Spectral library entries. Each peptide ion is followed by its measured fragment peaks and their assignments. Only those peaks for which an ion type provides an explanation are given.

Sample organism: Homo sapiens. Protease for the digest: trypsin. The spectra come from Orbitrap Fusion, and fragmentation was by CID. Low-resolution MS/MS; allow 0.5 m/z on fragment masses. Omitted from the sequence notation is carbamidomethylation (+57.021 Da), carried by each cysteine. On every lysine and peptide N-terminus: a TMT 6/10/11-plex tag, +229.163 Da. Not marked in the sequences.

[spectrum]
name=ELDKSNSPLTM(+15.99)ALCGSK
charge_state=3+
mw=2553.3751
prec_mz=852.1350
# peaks
376.24 (319)(y(1)+) 520.40 (430)(y(3)+) 587.25 (536)(b(3)+) 617.02 (449)(b(7)++) 665.46 (352)(b(8)++) 680.28 (1000)(y(4)+)
722.08 (674)(b(9)++) 793.47 (738)(y(5)+) 864.47 (673)(y(6)+) 881.55 (958)(b(12)++) 984.24 (787)(y(14)++) 1017.94 (418)(b(14)++)
Estimated confidence: 99%

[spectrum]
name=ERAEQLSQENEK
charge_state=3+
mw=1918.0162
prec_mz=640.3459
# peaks
376.27 (136)(y(1)+) 505.34 (124)(y(2)+) 522.34 (65)(b(7)++) 619.16 (1000)(y(3)+) 634.72 (235)(p-H2O+++) 708.27 (168)(b(10)++)
748.33 (73)(y(4)+)
Estimated confidence: 99%